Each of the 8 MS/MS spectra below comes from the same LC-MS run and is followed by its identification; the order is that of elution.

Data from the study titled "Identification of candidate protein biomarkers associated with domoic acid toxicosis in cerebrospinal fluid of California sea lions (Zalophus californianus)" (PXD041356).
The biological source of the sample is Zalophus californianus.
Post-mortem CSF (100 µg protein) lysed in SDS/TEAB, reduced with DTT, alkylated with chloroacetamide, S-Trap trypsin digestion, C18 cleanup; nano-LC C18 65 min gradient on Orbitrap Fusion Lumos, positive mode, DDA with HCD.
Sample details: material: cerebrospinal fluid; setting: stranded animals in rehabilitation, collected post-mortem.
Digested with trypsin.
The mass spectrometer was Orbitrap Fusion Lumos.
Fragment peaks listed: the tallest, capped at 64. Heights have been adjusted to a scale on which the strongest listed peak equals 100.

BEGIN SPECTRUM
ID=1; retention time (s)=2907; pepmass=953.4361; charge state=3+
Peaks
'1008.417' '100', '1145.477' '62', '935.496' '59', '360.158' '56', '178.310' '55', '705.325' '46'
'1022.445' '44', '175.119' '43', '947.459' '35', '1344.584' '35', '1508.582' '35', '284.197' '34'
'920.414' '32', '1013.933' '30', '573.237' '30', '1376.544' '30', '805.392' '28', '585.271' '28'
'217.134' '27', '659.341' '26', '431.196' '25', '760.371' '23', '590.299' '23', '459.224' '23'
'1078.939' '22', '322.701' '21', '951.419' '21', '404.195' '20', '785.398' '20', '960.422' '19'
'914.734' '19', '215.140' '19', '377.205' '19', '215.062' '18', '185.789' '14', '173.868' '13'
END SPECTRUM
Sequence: VPFDAATLHTSTAMAAQHGMDDNGSGQK (90%)
Explained peaks: 1008.417 = y10+ | 1145.477 = y11+ | 360.158 = int. PFD | 705.325 = y7+ | 1022.445 = y20++ | 1344.584 = y13+ | 920.414 = y27+++ | 1013.933 = y20-NH3++ | 573.237 = y11++ | 431.196 = int. PFDA | 590.299 = y6+ | 459.224 = b4+

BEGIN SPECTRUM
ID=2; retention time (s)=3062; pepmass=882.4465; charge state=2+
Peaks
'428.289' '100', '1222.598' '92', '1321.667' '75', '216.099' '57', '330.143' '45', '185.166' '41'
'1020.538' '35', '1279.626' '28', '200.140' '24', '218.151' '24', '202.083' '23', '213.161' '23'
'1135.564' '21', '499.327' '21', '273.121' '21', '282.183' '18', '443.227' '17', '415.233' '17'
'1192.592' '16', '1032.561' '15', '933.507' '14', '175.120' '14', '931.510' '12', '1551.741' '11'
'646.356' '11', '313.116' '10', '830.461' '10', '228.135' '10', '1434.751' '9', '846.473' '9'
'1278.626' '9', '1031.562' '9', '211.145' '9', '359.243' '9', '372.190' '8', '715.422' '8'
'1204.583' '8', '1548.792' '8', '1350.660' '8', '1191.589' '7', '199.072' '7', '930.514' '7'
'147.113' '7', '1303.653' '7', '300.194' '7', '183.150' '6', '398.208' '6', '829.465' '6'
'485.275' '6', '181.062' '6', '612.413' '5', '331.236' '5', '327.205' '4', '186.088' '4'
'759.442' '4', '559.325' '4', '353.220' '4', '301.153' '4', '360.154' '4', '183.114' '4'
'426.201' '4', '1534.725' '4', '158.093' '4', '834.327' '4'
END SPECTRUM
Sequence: SQNIVSDSSSLSAEAIR (99%)
Explained peaks: 1222.598 = y12+ | 1321.667 = y13+ | 216.099 = b2+ | 330.143 = b3+ | 185.166 = int. IV-CO | 1020.538 = y10+ | 200.140 = int. NI-CO | 213.161 = int. IV | 1135.564 = y11+ | 282.183 = int. IVS-H2O | 443.227 = b4+ | 415.233 = a4+ | 933.507 = y9+ | 175.120 = y1+ | 646.356 = y6+ | 313.116 = b3-NH3+ | 228.135 = int. NI | 1434.751 = y14+ | 846.473 = y8+ | 359.243 = y3+ | 1204.583 = y12-H2O+ | 1548.792 = y15+ | 199.072 = b2-NH3+ | 1303.653 = y13-H2O+ | 300.194 = int. IVS | 327.205 = int. NIV | 759.442 = y7+ | 559.325 = y5+ | 426.201 = b4-NH3+ | 158.093 = y1-NH3+

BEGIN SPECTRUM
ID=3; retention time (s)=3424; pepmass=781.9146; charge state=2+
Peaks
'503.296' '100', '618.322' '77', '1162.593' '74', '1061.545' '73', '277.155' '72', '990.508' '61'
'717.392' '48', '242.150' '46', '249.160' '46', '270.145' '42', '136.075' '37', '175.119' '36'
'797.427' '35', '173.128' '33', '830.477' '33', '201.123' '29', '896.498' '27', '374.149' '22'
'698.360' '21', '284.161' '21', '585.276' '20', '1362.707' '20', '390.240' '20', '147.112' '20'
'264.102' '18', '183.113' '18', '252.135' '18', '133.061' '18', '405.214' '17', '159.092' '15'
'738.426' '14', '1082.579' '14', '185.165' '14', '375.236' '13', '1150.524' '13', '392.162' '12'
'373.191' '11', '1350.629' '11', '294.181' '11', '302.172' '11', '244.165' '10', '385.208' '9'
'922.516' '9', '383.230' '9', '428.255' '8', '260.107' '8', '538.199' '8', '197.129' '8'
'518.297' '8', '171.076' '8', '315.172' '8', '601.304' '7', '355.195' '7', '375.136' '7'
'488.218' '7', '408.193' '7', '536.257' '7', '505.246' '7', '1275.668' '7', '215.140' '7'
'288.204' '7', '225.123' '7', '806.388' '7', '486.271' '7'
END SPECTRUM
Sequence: VTSLTAC(+57.02)LVDQSLR (99%)
Explained peaks: 503.296 = y4+ | 618.322 = y5+ | 1162.593 = y10+ | 1061.545 = y9+ | 990.508 = y8+ | 717.392 = y6+ | 270.145 = b3-H2O+ | 175.119 = y1+ | 173.128 = a2+ | 830.477 = y7+ | 201.123 = b2+ | 284.161 = int. TSL-H2O | 1362.707 = y12+ | 183.113 = b2-H2O+ | 375.236 = y3+ | 373.191 = int. C(+57.02)LV | 302.172 = int. TSL | 383.230 = b4-H2O+ | 197.129 = int. LT-H2O | 488.218 = int. C(+57.02)LVD | 1275.668 = y11+ | 215.140 = int. LT | 288.204 = y2+ | 486.271 = y4-NH3+

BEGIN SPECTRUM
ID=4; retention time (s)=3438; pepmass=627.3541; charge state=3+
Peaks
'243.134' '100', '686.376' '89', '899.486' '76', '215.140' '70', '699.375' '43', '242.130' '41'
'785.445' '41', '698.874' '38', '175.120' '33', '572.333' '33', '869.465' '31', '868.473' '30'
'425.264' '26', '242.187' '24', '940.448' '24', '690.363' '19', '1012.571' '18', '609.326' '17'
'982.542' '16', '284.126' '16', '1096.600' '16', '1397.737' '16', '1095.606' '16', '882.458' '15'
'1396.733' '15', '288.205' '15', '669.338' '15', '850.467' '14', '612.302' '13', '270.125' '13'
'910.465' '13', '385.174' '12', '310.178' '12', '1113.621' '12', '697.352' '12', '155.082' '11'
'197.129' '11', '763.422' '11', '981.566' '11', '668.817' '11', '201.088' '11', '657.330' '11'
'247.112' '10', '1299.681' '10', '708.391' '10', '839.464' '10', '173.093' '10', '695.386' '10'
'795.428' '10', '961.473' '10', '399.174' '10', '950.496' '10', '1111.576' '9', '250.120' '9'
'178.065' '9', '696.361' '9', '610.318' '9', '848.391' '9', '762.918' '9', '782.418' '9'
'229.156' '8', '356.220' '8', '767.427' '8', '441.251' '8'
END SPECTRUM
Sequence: LELKPGETLNVNFHLR (99%)
Explained peaks: 243.134 = b2+ | 686.376 = y5+ | 899.486 = y7+ | 215.140 = a2+ | 699.375 = y12++ iso1 | 785.445 = y6+ | 698.874 = y12++ | 175.120 = y1+ | 572.333 = y4+ | 868.473 = b8+ | 425.264 = y3+ | 242.187 = int. LK | 690.363 = y12-NH3++ | 1012.571 = y8+ | 284.126 = int. PGE | 1096.600 = y9-NH3+ | 1397.737 = y12+ iso1 | 1095.606 = b10+ | 882.458 = y7-NH3+ | 1396.733 = y12+ | 288.205 = y2+ | 850.467 = b8-H2O+ | 612.302 = int. PGETLN | 385.174 = int. PGET | 1113.621 = y9+ | 155.082 = int. PG | 763.422 = y13++ iso1 | 981.566 = b9+ | 1299.681 = y11+ | 762.918 = y13++ | 356.220 = b3+ | 767.427 = b7+

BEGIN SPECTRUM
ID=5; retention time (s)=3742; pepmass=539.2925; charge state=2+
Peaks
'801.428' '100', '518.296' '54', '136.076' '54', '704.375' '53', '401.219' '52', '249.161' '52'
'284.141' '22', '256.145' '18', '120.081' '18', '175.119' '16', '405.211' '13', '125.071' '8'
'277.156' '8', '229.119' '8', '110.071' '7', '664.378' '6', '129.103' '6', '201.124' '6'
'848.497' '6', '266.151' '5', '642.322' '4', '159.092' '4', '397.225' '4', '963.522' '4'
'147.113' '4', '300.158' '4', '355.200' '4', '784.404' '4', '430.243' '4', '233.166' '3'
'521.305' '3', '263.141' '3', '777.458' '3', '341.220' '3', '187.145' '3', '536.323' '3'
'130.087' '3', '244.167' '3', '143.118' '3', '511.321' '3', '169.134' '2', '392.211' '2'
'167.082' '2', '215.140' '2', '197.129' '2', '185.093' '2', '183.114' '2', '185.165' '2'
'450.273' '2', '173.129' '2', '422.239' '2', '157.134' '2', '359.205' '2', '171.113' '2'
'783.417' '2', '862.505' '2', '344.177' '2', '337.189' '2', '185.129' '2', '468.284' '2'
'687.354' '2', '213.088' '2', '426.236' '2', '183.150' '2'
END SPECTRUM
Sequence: YLPWLTER (99%)
Explained peaks: 801.428 = y6+ | 518.296 = y4+ | 136.076 = imm Y | 704.375 = y5+ | 401.219 = y6++ | 249.161 = a2+ | 284.141 = int. PW | 256.145 = int. PW-CO | 175.119 = y1+ | 405.211 = y3+ | 277.156 = b2+ | 159.092 = imm W | 397.225 = int. LPW | 784.404 = y6-NH3+ | 187.145 = int. LT-CO | 392.211 = y6-H2O++ | 215.140 = int. LT | 197.129 = int. LT-H2O | 783.417 = y6-H2O+ | 344.177 = y5-NH3++ | 687.354 = y5-NH3+
Probable second peptide in the scan: LDALQTFIR [z=2] - 229.119 = b2+ | 300.158 = b3+ | 536.323 = y4+ | 664.378 = y5+ | 848.497 = y7+

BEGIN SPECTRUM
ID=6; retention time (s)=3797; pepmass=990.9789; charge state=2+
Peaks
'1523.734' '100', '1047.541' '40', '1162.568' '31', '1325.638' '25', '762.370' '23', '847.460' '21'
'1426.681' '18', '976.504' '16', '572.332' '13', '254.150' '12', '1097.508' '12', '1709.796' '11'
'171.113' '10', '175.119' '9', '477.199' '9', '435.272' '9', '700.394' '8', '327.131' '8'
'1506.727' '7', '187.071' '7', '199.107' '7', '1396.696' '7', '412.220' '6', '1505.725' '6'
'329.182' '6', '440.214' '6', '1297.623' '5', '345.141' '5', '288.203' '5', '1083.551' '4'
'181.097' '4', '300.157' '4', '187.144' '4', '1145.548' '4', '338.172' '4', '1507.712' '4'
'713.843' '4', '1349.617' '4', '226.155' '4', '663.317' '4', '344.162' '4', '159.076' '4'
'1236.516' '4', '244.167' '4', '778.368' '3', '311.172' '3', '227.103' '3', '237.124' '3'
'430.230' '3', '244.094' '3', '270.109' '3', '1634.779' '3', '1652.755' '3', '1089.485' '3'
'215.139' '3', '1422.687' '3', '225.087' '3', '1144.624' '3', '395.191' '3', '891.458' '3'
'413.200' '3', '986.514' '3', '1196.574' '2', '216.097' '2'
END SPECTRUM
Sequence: GTIGEPTYDAEFQHFLR (99%)
Explained peaks: 1523.734 = y12+ | 1047.541 = y8+ | 1162.568 = y9+ | 1325.638 = y10+ | 762.370 = y12++ | 847.460 = y6+ | 1426.681 = y11+ | 976.504 = y7+ | 572.332 = y4+ | 254.150 = b3-H2O+ | 1709.796 = y14+ | 171.113 = int. IG | 175.119 = y1+ | 477.199 = int. PTYD | 435.272 = y3+ | 700.394 = y5+ | 1506.727 = y12-H2O+ iso1 | 187.071 = int. GE | 199.107 = int. PT | 1505.725 = y12-H2O+ | 329.182 = b4+ | 440.214 = b5-H2O+ | 288.203 = y2+ | 181.097 = int. PT-H2O | 300.157 = int. IGE | 187.144 = int. TI-CO | 1145.548 = y9-NH3+ | 713.843 = y11++ | 663.317 = y10++ | 159.076 = b2+ | 244.167 = a3+ | 311.172 = b4-H2O+ | 227.103 = int. EP | 1634.779 = y13-H2O+ | 215.139 = int. TI

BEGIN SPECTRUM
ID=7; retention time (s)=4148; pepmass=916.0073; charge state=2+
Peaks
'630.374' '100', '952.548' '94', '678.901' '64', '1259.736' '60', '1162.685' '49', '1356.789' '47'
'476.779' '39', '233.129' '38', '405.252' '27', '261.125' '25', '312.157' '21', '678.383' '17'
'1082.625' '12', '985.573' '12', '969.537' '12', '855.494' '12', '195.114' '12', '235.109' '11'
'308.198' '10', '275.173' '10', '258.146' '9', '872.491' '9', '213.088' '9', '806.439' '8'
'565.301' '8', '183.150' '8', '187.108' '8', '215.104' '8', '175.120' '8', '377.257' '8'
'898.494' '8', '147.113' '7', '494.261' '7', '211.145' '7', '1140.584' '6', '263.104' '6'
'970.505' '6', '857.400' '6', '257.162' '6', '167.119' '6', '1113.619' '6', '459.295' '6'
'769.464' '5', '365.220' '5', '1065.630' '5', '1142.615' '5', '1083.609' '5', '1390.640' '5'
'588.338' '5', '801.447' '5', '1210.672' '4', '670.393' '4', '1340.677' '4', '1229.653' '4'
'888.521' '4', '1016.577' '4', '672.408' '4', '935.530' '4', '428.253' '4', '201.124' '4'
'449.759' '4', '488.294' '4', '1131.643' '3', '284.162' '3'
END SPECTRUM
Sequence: DVPYPPPLPPAVEAIQK (99%)
Explained peaks: 630.374 = y12++ | 952.548 = y9+ | 678.901 = y13++ | 1259.736 = y12+ | 1162.685 = y11+ | 1356.789 = y13+ | 476.779 = y9++ | 233.129 = int. PY-CO | 405.252 = int. PPPL | 261.125 = int. PY | 312.157 = b3+ | 855.494 = y8+ | 195.114 = int. PP | 308.198 = int. PPL | 275.173 = y2+ | 258.146 = y2-NH3+ | 565.301 = int. PPAVEA | 183.150 = int. PL-CO | 187.108 = a2+ | 215.104 = b2+ | 147.113 = y1+ | 494.261 = int. PPAVE | 211.145 = int. PL | 257.162 = y2-H2O+ | 167.119 = int. PP-CO | 459.295 = y4+ | 365.220 = int. PPAV | 1065.630 = y10+ | 588.338 = y5+ | 670.393 = y13-NH3++ | 935.530 = y9-NH3+ | 428.253 = y8++ | 284.162 = a3+

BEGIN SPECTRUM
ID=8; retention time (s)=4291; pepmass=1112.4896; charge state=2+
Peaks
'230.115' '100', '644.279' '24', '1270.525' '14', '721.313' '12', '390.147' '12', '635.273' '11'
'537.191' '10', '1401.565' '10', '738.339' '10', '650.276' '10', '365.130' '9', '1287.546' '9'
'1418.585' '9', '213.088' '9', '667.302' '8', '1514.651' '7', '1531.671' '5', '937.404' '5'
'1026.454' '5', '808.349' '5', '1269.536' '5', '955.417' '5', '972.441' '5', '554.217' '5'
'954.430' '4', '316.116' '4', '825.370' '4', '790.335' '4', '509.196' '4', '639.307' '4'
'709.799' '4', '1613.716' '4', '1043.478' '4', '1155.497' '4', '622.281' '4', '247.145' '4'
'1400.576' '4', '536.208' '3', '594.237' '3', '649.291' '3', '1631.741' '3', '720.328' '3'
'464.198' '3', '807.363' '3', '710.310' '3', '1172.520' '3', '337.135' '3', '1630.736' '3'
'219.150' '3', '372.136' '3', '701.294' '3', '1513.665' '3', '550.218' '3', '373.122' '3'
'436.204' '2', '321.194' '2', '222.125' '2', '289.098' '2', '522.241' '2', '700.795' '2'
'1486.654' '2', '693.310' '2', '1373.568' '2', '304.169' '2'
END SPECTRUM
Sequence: QC(+57.02)QHLASFAEDMIVFGC(+57.02)PN (99%)
Explained peaks: 230.115 = y2+ | 644.279 = b11++ | 1270.525 = b11-NH3+ | 721.313 = b6-NH3+ | 390.147 = y3+ | 635.273 = b11-H2O++ | 537.191 = b4-NH3+ | 1401.565 = b12-NH3+ | 738.339 = b6+ | 650.276 = b5-NH3+ | 365.130 = int. FGC(+57.02) | 1287.546 = b11+ | 1418.585 = b12+ | 213.088 = y2-NH3+ | 667.302 = b5+ | 1514.651 = b13-NH3+ | 1531.671 = b13+ | 1026.454 = b9-NH3+ | 808.349 = b7-NH3+ | 1269.536 = b11-H2O+ | 955.417 = b8-NH3+ | 972.441 = b8+ | 554.217 = b4+ | 954.430 = b8-H2O+ | 316.116 = int. AED | 825.370 = b7+ | 639.307 = a5+ | 709.799 = b12++ | 1613.716 = b14-NH3+ | 1043.478 = b9+ | 1155.497 = b10-NH3+ | 247.145 = int. VF | 1400.576 = b12-H2O+ | 536.208 = b4-H2O+ | 594.237 = y5+ | 649.291 = b5-H2O+ | 1631.741 = b14+ iso1 | 720.328 = b6-H2O+ | 464.198 = int. VFGC(+57.02) | 807.363 = b7-H2O+ | 1172.520 = b10+ | 1630.736 = b14+ | 219.150 = int. VF-CO | 372.136 = y3-H2O+ | 701.294 = b12-H2O++ iso1 | 1513.665 = b13-H2O+ | 373.122 = y3-NH3+ | 289.098 = b2+ | 522.241 = b9++ | 700.795 = b12-H2O++ | 1486.654 = y13+ | 693.310 = y6+ | 304.169 = int. VFG